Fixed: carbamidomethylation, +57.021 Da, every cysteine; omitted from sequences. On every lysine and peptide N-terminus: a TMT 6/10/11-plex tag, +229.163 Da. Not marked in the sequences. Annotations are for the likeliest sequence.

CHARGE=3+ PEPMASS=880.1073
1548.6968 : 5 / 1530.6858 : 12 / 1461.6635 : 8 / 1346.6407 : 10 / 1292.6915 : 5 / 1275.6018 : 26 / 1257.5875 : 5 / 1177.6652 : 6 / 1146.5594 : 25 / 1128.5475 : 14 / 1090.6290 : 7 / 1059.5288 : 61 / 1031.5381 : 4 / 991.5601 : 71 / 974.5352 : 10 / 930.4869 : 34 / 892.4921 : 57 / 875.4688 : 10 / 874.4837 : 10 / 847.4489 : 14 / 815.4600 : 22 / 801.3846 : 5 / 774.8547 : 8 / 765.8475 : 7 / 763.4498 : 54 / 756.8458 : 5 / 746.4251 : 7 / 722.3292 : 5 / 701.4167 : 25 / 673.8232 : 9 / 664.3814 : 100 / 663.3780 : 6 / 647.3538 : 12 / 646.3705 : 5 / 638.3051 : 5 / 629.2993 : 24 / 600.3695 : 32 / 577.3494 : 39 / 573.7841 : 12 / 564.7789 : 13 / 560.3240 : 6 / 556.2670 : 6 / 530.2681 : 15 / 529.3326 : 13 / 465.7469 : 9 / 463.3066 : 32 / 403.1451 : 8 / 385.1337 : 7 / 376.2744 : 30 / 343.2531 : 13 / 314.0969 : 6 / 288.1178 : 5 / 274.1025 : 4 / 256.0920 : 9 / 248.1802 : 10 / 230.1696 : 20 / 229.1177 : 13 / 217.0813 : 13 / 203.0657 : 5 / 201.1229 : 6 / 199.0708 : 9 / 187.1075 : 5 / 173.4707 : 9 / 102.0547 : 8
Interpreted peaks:
- y1, 376.27
- y2, 463.31
- y3, 577.35
- y4, 664.38
- y5, 763.45
- y6, 892.49
- y7, 991.56
- y8, 1090.63
- y9, 1177.67
- y10, 1292.69
- b1, 343.25
- b2, 529.33
- b3, 600.37
- b4, 701.42
- b5, 815.46
- b6, 930.49
- b7, 1059.53
- b8, 1146.56
- b9, 1275.60
- b10, 1346.64
- b11, 1461.66
- b12, 1548.70
- y3-NH3, 560.32
- y4-H2O, 646.37
- y4-NH3, 647.35
- y5-NH3, 746.43
- y6-H2O, 874.48
- y6-NH3, 875.47
- y7-NH3, 974.54
- b8-H2O, 1128.55
- b9-H2O, 1257.59
- b12-H2O, 1530.69
- a7, 1031.54
- internal-SV, 187.11
- internal-ES-H2O, 199.07
- internal-VE-CO, 201.12
- internal-DS, 203.07
- internal-ES, 217.08
- internal-VE, 229.12
- internal-ADS-H2O, 256.09
- internal-ADS, 274.10
- internal-SEA, 288.12
- internal-SEAD, 403.15
- imm. E, 102.05
- whole tag, 230.17
Hits: {"IWATNDESEADSVVEVSNSK": "99%"}
Modifications: only the fixed ones
Formula: C107[13C]8H182N26[15N]2O42
Cleavages seen: 19 of 19
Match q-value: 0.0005
Source protein: Putative complex I protein (CTHT_0011940, G0S110)
Residues: 231-250
Species: Chaetomium thermophilum
Observed mass: 2637.300 Da

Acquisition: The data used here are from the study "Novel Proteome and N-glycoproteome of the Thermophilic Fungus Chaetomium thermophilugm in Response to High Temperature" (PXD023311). Taxonomy: Thermochaetoides thermophila. Sample details: strain: CGMCC 3.17990; material: mycelium; medium: CCM medium; time: 3 days growth; temperature: 30, 50 and 55 °C mixed in one TMT set; fraction: 5. Digest: trypsin. Precursors were fragmented using HCD; instrument: Q Exactive Plus.